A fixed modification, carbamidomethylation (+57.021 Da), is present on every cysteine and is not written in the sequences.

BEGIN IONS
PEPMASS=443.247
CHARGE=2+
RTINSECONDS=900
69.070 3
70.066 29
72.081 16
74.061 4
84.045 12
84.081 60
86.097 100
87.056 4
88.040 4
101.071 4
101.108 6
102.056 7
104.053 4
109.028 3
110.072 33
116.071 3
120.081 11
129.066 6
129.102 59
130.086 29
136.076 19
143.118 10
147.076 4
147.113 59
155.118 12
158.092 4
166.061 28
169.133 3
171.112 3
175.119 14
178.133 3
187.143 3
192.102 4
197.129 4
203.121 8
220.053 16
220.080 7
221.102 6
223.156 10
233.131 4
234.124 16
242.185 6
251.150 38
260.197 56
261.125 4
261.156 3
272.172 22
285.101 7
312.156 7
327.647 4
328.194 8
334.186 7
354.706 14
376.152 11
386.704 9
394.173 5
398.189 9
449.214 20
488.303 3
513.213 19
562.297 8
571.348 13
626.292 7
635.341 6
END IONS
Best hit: IHM[Oxidation]IDIK [99%]
Bond coverage: 5 of 6 | Measured neutral mass: 884.479 Da | Residues whose order the peaks leave open: I4-D5
Identified fragments: 84.081 -> immonium K-NH3 | 86.097 -> immonium L/I | 88.040 -> immonium D | 101.108 -> immonium K | 104.053 -> immonium M | 110.072 -> immonium H | 129.102 -> y1-H2O | 130.086 -> y1-NH3 | 147.113 -> y1 | 223.156 -> a2 | 242.185 -> y2-H2O | 251.150 -> b2 | 260.197 -> y2 | 334.186 -> b3-CH4SO | 354.706 -> y6-CH4SO++ | 376.152 -> internal M[Oxidation]ID | 386.704 -> y6++ | 398.189 -> b3 | 488.303 -> y4 | 513.213 -> internal HM[Oxidation]ID | 562.297 -> b5-CH4SO | 571.348 -> y5-CH4SO | 626.292 -> b5 | 635.341 -> y5

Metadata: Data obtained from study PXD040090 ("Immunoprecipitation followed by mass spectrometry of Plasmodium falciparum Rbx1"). The analysed material came from Plasmodium falciparum 3D7. Digestion of the proteins employed trypsin. The instrument was Q Exactive HF, and the fragmentation method was HCD.